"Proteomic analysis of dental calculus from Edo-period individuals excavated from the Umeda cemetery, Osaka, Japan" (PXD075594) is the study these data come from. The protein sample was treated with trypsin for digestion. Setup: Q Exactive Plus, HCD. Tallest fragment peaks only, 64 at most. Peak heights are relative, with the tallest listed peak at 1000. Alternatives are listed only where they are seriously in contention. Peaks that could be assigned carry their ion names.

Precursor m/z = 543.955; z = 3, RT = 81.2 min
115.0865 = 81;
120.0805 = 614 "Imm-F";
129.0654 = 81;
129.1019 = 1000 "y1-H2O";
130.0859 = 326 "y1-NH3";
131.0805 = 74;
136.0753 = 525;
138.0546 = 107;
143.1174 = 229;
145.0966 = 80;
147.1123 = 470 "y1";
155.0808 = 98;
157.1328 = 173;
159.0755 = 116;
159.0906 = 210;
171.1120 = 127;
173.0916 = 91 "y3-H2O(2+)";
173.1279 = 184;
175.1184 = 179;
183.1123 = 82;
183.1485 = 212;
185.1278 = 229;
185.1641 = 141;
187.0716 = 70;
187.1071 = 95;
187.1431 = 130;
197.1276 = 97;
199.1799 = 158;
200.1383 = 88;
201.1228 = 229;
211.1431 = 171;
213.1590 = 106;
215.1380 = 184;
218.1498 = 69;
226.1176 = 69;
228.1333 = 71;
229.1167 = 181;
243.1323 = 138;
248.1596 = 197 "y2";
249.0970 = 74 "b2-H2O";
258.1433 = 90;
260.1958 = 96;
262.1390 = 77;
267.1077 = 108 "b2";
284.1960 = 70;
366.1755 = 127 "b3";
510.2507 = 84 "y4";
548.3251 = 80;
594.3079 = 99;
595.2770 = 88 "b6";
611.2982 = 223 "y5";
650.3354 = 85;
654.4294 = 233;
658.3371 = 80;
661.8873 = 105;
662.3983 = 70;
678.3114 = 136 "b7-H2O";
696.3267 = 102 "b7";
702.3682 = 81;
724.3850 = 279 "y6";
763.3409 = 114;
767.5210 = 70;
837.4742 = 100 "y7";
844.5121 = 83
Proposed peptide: Q(deam)HVTAGTPLITFDTK [secure, 99%]
Modified residues: deamidation on Q1 | Chemical formula: C73H116N18O24 | Calculated monoisotopic mass: 1628.8410 Da | Matched intensity: 39% | Backbone bonds with an ion: 10 of 14 | Residues whose order the peaks leave open: Q1-H2, T4-G6, F12-D13